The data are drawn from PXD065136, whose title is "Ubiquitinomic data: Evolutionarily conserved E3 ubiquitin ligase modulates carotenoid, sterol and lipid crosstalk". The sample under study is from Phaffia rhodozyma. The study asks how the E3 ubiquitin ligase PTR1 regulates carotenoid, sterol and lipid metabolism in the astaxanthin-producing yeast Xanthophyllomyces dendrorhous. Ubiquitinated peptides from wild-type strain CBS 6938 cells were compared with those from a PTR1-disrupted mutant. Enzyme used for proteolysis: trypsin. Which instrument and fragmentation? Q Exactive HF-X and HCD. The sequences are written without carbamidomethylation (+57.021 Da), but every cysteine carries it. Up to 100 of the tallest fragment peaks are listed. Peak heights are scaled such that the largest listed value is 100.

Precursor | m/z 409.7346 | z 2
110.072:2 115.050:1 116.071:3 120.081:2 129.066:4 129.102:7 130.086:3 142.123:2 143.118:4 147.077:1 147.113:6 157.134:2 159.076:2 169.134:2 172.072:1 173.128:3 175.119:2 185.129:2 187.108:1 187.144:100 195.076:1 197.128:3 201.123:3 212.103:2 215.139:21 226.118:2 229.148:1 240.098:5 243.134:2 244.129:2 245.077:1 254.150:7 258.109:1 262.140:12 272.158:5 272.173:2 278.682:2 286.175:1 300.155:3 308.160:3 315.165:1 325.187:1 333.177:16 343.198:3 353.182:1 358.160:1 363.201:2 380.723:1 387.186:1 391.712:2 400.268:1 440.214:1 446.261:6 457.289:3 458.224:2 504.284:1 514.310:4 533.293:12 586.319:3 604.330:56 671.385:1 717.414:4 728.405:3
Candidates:
* TLASIADK (very high)
Precursor error: +0.1 ppm | Explained intensity: 79% | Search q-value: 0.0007 | Protein: Alcohol dehydrogenase (A0A0F7SMH3) | Position in protein: 218-225 | Taxon: Phaffia rhodozyma | Precursor neutral mass: 817.455 Da | Residues the ladder does not order: none
Fragment matches: 147.11 y1 +K; 262.14 y2 +D; 333.18 y3 +A; 446.26 y4 +I; 533.29 y5 +S; 604.33 y6 +A; 717.41 y7 +L; 215.14 b2 +TL; 286.18 b3 +A; 129.10 y1-H2O; 130.09 y1-NH3; 244.13 y2-H2O; 315.17 y3-H2O; 586.32 y6-H2O; 197.13 b2-H2O; 187.14 a2; 157.13 int LA-CO; 159.08 int AS; 173.13 int SI-CO; 185.13 int LA; 201.12 int SI; 254.15 int LAS-H2O; 272.16 int LAS; 300.16 int IAD; 343.20 int ASIA; 387.19 int SIAD